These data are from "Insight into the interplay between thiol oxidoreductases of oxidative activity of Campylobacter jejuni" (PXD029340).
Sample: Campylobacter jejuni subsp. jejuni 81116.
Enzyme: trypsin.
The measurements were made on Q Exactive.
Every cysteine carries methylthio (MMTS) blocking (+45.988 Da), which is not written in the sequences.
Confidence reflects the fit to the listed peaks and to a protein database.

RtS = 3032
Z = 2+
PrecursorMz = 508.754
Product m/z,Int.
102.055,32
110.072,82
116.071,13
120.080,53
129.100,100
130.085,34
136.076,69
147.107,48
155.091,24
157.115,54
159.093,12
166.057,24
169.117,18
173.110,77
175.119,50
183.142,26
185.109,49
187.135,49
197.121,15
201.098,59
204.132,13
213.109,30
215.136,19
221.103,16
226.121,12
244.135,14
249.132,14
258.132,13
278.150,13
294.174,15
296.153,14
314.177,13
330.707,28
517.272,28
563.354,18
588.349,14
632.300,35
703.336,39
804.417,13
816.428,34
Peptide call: AELADLNDR
Assignment confidence: 0.99
Modified residues: none
Elemental formula: C41H69N13O17
Intensity explained: 17%
Fragment ions:
102.06,immonium E
175.12,y1
517.27,y4
632.30,y5
703.34,y6
816.43,y7